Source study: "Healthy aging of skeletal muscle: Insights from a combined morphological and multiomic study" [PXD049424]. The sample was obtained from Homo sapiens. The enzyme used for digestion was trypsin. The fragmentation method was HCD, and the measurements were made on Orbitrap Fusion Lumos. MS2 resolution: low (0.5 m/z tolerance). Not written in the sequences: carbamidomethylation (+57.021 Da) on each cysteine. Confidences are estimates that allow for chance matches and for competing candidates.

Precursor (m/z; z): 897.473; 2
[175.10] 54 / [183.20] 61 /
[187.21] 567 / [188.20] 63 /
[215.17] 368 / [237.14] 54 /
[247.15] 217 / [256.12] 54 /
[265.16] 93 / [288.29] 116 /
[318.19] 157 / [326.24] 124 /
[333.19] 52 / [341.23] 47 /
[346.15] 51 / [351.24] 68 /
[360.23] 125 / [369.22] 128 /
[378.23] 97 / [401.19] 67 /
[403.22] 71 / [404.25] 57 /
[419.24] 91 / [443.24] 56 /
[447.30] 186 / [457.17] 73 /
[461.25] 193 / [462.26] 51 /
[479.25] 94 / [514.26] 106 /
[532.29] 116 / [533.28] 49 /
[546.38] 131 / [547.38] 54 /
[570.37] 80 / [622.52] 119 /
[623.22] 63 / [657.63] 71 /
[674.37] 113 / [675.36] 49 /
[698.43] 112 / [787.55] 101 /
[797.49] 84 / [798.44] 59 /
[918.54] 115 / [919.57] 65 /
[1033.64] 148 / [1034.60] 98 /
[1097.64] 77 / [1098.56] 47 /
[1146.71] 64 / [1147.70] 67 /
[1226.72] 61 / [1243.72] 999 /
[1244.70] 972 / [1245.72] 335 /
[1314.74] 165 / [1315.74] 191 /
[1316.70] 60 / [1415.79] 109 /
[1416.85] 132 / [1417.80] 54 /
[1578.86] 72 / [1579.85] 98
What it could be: {"TIYTAPLDMLQVTQAK selected as M+1": "45%", "TIYTAPLDMLQ[+0.9840]VTQAK": "25%"}
Observed mass: 1792.931 Da (M+1 peak)
Peak labels under the best match: a2 at 187.21 | b2 at 215.17 | y3 at 346.15 | b3-H2O at 360.23 | b3 at 378.23 | y4 at 447.30 | b4-H2O at 461.25 | b4 at 479.25 | b5-H2O at 532.29 | y5 at 546.38 | y5 13C at 547.38 | y11 2+ at 622.52 | y6 at 674.37 | y6 13C at 675.36 | y7 at 787.55 | y8 at 918.54 | y8 13C at 919.57 | y9 at 1033.64 | y9 13C at 1034.60 | y10 at 1146.71 | y11-NH3 at 1226.72 | y11 at 1243.72 | y11 13C at 1244.70 | y12 at 1314.74 | y13 at 1415.79 | y14 at 1578.86